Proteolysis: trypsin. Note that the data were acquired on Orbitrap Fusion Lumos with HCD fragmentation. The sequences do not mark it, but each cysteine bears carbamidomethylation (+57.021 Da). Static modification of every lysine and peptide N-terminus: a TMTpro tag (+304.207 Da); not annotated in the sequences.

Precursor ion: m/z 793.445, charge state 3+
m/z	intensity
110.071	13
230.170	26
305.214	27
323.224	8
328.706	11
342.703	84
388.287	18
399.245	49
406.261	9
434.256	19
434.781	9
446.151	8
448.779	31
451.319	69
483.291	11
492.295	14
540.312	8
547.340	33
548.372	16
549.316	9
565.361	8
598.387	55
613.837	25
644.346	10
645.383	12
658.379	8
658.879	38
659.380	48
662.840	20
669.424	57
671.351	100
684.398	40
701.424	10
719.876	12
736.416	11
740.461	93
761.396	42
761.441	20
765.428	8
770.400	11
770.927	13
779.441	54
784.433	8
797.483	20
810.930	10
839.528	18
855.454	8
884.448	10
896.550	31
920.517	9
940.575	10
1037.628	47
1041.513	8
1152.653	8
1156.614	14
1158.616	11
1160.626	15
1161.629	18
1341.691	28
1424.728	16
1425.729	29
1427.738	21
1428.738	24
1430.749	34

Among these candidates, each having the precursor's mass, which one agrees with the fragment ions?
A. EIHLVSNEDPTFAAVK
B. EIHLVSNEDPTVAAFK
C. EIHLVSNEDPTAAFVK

Answer: B
The b and y ions that match come to 20 for A, 24 for B and 20 for C.

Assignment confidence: very high
Interpreted peaks: 451.319 [y1], 598.387 [y2], 669.424 [y3], 740.461 [y4], 839.528 [y5], 940.575 [y6], 1037.628 [y7], 1152.653 [y8], 434.256 [b1], 547.340 [b2], 684.398 [b3], 342.703 [b3^2+], 797.483 [b4], 399.245 [b4^2+], 896.550 [b5], 448.779 [b5^2+], 492.295 [b6^2+], 549.316 [b7^2+], 613.837 [b8^2+], 1341.691 [b9], 671.351 [b9^2+], 719.876 [b10^2+], 770.400 [b11^2+], 855.454 [b13^2+], 483.291 [b6-18^2+], 540.312 [b7-18^2+], 662.840 [b9-17^2+], 761.396 [b11-18^2+], 810.930 [b12-18^2+], 406.261 [a1], 446.151 [int SNED], 110.071 [imm(H)], 305.214 [whole tag]